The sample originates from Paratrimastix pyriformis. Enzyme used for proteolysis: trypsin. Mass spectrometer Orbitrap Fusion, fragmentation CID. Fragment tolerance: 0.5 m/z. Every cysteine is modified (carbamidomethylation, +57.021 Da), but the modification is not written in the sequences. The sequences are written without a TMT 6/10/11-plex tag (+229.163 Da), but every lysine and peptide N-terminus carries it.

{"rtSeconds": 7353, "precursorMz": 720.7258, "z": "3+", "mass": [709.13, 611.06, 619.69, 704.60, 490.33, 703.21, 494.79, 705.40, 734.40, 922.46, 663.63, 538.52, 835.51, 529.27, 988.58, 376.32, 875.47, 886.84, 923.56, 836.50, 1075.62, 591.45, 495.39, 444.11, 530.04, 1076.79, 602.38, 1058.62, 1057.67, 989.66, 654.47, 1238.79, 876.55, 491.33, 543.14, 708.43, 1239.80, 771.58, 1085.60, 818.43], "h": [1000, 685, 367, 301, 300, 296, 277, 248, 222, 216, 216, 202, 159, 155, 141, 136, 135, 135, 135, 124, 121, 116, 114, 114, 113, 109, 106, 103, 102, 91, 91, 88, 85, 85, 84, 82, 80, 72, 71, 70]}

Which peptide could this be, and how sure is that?
1) TLFIGNLSYSTDENK - confident, 99%

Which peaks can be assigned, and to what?
y1 (376.32), y2 (490.33), y2 isotope (491.33), b7^2 (494.79), b8-18^2 (529.27), b8^2 (538.52), y7^2 (543.14), b3 (591.45), y3-17 (602.38), b9-18^2 (611.06), b9^2 (619.69), b10-18^2 (654.47), b10^2 (663.63), b4 (704.60), y4 (734.40), b12^2 (771.58), y5-17 (818.43), y5 (835.51), b6 (875.47), b6 isotope (876.55), y6 (922.46), y6 isotope (923.56), b7 (988.58), b7 isotope (989.66), b8-18 (1057.67), b8-17 (1058.62), b8 (1075.62), y7 (1085.60), b9 (1238.79), b9 isotope (1239.80)

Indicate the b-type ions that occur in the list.
b3, b4, b6, b7, b8, b9, b10 and b12.

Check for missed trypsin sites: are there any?
Count: 0.

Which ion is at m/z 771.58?
Peak at m/z 771.58, assigned b12^2: the first 12 residues (TLFIGNLSYSTD), charge 2+.

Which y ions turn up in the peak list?
y1, y2, y4, y5, y6 and y7.